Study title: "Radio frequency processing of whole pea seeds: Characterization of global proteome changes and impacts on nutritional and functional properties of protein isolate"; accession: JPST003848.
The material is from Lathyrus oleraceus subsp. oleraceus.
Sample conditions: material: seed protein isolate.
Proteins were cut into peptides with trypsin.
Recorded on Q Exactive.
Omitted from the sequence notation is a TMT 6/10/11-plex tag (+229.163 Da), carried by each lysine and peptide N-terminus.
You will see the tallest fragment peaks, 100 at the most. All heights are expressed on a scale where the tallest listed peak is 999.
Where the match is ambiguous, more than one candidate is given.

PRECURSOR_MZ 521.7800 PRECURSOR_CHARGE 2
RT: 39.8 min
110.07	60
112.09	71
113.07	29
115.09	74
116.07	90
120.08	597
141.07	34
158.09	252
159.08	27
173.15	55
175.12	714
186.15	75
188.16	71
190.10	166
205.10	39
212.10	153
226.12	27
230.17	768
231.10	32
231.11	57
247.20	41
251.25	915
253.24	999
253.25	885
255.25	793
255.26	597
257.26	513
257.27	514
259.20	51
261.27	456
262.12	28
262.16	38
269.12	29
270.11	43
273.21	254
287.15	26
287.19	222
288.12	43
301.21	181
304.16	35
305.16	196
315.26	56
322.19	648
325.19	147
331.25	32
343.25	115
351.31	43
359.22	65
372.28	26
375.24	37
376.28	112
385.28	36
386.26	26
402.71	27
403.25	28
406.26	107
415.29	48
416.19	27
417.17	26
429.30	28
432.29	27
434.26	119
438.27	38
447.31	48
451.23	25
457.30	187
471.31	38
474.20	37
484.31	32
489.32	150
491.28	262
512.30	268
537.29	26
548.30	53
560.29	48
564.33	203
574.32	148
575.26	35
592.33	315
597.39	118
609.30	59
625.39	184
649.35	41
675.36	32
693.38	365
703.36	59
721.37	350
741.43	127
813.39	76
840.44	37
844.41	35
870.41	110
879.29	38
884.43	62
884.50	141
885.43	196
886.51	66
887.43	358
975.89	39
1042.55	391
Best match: GFGTEFR (99%)
Mods: only the fixed ones
Calculated monoisotopic mass: 1041.5446 Da
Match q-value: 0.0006
Protein match: AAA ATPase cdc48 (KIW84_031612, A0A9D4XVS1)
Position in protein: 771-777
Protein's organism: Pisum sativum
Identified fragments: 230.17: whole tag | 175.12: y1 | 322.19: y2 | 120.08: imm. F | 1042.55: precursor | 693.38: a5 | 721.37: b5 | 592.33: b4 | 491.28: b3 | 158.09: y1-NH3 | 287.19: b1 | 564.33: a4 | 305.16: y2-NH3 | 574.32: b4-H2O | 434.26: b2 | 406.26: a2 | 112.09: imm. R-NH3 | 609.30: y5 | 703.36: b5-H2O | 259.20: a1 | 270.11: GTE-H2O internal | 288.12: GTE internal | 451.23: y3